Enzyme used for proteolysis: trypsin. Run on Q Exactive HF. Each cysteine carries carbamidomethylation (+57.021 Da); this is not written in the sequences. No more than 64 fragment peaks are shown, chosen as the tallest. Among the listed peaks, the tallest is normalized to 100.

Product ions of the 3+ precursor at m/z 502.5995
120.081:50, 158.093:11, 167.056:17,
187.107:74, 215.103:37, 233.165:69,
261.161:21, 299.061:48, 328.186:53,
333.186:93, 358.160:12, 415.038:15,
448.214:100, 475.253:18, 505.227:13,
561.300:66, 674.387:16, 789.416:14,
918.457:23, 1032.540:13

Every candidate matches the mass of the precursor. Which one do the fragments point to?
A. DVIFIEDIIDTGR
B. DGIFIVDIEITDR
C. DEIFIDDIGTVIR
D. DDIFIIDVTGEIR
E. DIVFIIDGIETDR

Answer: A (DVIFIEDIIDTGR). b and y ions with a match: 9 for A, 0 for B, 2 for C, 3 for D and 3 for E.

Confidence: near certain
Explained peaks: F immonium 120.081 | y1-17 158.093 | a2 187.107 | b2 215.103 | int. IF-28 233.165 | int. IF 261.161 | b3 328.186 | y3 333.186 | int. IED 358.160 | y4 448.214 | b4 475.253 | int. FIED 505.227 | y5 561.300 | y6 674.387 | y7 789.416 | y8 918.457